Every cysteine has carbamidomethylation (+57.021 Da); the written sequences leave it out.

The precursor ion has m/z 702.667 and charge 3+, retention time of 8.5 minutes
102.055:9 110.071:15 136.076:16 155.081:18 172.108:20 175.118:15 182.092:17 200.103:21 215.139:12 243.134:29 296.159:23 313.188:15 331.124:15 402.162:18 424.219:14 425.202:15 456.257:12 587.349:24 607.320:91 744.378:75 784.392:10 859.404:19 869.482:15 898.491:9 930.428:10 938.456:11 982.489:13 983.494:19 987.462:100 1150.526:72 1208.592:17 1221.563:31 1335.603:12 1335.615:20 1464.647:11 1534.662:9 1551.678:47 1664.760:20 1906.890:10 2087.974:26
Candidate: QALEISENAYGADHPYTAR
Conf.: secure, 99%
Modified residues: none
Elemental formula: C91H136N26O32
Calculated mass: 2104.9814 Da
Share of listed intensity explained: 80%
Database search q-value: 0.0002
Measured neutral mass: 2104.979 Da
Stretches of unproven order: Q1-A2, G11-A12, P15-A18
Peak annotations: {"102.055": "immonium E", "110.071": "immonium H", "136.076": "immonium Y", "172.108": "a2", "175.118": "y1", "182.092": "b2-H2O", "200.103": "b2", "215.139": "internal LE-CO", "243.134": "internal LE", "296.159": "b3-NH3", "313.188": "b3", "331.124": "internal SEN", "402.162": "internal SENA", "424.219": "b4-H2O", "425.202": "b4-NH3", "607.320": "y5", "744.378": "y6", "859.404": "y7", "938.456": "b9-H2O", "987.462": "y9", "1150.526": "y10", "1221.563": "y11", "1335.603": "y12", "1464.647": "y13", "1534.662": "y14-NH3", "1551.678": "y14", "1664.760": "y15", "1906.890": "y17"}

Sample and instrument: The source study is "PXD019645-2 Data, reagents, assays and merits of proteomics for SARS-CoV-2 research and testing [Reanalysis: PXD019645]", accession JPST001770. Protease used: trypsin. Measurements were performed with Orbitrap Fusion Lumos as the instrument.